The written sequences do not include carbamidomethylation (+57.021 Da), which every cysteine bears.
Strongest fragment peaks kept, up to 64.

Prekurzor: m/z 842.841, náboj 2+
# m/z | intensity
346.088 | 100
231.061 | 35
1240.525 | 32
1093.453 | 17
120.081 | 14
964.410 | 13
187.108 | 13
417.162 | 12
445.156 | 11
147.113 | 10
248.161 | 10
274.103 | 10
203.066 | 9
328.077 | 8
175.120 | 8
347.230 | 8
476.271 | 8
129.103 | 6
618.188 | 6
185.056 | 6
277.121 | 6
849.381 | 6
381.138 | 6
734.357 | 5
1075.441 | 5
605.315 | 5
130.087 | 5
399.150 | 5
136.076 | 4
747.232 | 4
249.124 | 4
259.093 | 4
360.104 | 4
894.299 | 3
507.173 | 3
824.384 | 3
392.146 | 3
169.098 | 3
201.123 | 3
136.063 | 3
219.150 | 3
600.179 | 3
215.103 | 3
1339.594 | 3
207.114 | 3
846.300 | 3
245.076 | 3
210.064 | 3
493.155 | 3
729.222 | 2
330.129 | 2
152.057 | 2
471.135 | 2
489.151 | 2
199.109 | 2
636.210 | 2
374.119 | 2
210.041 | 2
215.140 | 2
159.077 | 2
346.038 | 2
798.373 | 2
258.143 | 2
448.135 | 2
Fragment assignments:
- b3, 346.088
- b2, 231.061
- y10, 1240.525
- y9, 1093.453
- Imm-F, 120.081
- y8, 964.410
- int DV-CO, 187.108
- a4, 417.162
- b4, 445.156
- y1, 147.113
- y2, 248.161
- a2, 203.066
- b3-H2O, 328.077
- y3, 347.230
- y4, 476.271
- y1-H2O, 129.103
- int FE, 277.121
- y7, 849.381
- y6, 734.357
- y9-H2O, 1075.441
- y5, 605.315
- y1-NH3, 130.087
- int FE-CO, 249.124
- int EE, 259.093
- int EDD, 360.104
- int FEDD, 507.173
- int FED, 392.146
- int VT, 201.123
- int DV, 215.103
- y11, 1339.594
- int ED, 245.076
- int DDV, 330.129
- int DEE, 374.119
ID: DDDVFEDDEEEVTK [0.99]
Modified residues: none
Chemical formula: C69H101N15O34
Calculated monoisotopic mass: 1683.6635 Da
Backbone bonds with an ion: 12 of 13
Taxon: Caenorhabditis elegans
Neutral mass: 1683.667 Da
Peptide ends: one end was not made by the enzyme

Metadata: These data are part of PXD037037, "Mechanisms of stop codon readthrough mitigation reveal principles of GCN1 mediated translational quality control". The study covers Caenorhabditis elegans and Homo sapiens. Protease used: trypsin. For these measurements the instrument was Q Exactive HF and fragmentation was done by HCD.